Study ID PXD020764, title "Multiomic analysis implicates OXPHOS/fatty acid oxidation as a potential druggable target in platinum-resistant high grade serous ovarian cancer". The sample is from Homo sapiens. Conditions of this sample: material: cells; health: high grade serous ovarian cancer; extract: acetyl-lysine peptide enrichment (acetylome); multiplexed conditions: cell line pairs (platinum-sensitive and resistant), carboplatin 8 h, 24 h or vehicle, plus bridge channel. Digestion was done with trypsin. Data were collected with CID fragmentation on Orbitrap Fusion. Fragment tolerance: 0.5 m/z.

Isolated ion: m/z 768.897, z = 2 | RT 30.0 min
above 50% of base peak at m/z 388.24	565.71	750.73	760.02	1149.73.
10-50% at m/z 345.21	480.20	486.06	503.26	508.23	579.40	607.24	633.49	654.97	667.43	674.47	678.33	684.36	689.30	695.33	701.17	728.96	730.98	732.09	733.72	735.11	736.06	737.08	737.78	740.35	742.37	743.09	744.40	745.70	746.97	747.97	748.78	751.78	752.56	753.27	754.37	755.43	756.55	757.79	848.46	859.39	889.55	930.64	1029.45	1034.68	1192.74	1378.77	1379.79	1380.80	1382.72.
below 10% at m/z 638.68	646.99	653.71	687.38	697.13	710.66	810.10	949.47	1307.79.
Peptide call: [TMT6plex]-DYVAK[Acetyl]GEDVNR
Match probability: 0.99
Matched intensity: 36%
Cleavages seen: 7 of 10
Protein match: Myotrophin (MTPN, P58546)
Residues: 20-30
Species: Homo sapiens
Stretches of unproven order: G6-E7, V9-R11
Peak identities: {"345.21": "b1", "388.24": "y3", "480.20": "a2", "503.26": "y4", "508.23": "b2", "579.40": "a3", "607.24": "b3", "678.33": "b4", "689.30": "y6", "760.02": "parent-H2O²⁺", "848.46": "b5", "859.39": "y7", "930.64": "y8", "1029.45": "y9", "1034.68": "b7", "1192.74": "y10"}